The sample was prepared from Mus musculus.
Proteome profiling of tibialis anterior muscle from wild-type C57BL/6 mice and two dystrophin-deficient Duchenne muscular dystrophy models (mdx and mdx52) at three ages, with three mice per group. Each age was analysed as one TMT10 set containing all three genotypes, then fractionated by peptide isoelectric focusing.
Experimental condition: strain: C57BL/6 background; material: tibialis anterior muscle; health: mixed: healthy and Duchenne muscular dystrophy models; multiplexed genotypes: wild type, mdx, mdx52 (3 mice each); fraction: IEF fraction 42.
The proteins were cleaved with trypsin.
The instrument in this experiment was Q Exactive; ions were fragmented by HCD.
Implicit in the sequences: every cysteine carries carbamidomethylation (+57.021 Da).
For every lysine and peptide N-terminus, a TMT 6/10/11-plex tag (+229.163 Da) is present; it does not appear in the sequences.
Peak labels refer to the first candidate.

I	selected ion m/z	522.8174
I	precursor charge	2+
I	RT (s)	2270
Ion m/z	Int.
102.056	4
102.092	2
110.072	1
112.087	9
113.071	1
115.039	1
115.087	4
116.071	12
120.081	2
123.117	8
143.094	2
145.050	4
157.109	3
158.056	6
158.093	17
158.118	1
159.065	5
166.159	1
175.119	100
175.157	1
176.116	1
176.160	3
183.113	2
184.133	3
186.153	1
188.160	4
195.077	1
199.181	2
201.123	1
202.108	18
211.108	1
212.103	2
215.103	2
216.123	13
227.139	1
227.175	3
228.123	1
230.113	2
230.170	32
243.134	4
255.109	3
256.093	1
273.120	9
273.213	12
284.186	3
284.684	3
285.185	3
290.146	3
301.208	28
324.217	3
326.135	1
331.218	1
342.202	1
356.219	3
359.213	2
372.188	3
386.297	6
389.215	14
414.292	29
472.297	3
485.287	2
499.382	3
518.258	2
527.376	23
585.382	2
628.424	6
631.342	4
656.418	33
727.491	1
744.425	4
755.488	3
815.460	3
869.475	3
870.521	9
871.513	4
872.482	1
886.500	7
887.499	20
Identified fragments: Imm-E (102.056), Imm-R-NH3 (112.087), y1-H2O (157.109), y1-NH3 (158.093), y1 (175.119), internal LL-CO (199.181), internal VD (215.103), internal LL (227.175), tag ion (230.170), internal LE (243.134), y2-NH3 (273.120), a1 (273.213), y2 (290.146), b1 (301.208), internal LEV (342.202), internal LLE (356.219), y3-NH3 (372.188), a2 (386.297), y3 (389.215), b2 (414.292), a3 (499.382), y4 (518.258), b3 (527.376), a4 (628.424), y5 (631.342), b4 (656.418), a5 (727.491), y6 (744.425), b5 (755.488), b6 (870.521)
Candidate sequences: {"ALLEVDR": 0.99}
Share of listed intensity explained: 68% | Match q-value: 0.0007 | From protein: Hemicentin-2 (Hmcn2, A2AJ76) | Location: 2158-2164 | Neutral mass: 1043.620 Da